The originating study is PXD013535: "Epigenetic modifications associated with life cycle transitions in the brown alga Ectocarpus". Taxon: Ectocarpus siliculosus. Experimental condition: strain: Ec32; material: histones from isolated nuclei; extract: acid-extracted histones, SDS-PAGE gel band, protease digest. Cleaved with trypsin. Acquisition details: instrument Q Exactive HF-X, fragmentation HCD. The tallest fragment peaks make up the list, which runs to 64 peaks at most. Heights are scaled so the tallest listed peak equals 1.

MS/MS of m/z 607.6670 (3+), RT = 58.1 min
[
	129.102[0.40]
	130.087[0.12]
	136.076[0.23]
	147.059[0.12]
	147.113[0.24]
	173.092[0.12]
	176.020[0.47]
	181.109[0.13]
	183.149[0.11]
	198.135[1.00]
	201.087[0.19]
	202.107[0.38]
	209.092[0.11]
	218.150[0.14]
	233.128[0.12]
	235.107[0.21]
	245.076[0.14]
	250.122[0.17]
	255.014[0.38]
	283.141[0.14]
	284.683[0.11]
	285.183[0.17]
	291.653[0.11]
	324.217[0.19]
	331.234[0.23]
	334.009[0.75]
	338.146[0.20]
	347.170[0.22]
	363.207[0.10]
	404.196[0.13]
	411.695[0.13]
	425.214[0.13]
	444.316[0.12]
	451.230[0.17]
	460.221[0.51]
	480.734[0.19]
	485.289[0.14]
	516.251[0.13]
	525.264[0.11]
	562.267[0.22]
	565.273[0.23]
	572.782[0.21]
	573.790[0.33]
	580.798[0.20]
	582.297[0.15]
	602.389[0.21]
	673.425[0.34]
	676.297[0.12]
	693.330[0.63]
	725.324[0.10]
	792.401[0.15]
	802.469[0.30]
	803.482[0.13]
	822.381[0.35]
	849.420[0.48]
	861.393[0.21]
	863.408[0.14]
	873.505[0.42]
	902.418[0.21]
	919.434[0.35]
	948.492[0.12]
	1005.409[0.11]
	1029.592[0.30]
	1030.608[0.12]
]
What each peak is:
b(6) 693.330
b(8) 849.420
y(9) 873.505
y(1)-H2O 129.102
y(7) 673.425
y(8) 802.469
y(11) 1029.592
y(1) 147.113
y(3) 331.234
b(5) 565.273
b(6)^2 347.170
y(6) 602.389
b(3) 338.146
b(4) 451.230
b(7) 792.401
y(2) 218.150
b(5)^2 283.141
a(2) 181.109
b(8)^2 425.214
b(9) 948.492
y(1)-NH3 130.087
y(4) 444.316
Top hit: AHEINQVGVAEASAILAK
Assignment confidence: 99%
Chemical formula: C79H133N23O26
Theoretical neutral mass: 1819.9792 Da
Precursor mass error: -0.0 ppm
Cleavages seen: 14 of 17
Source protein: Band 7 domain-containing protein (Esi_0045_0066, D7G1I4)
Protein positions: 323-340
Precursor neutral mass: 1819.979 Da
Order not fixed by the main ion series: A1-E3, S13-A14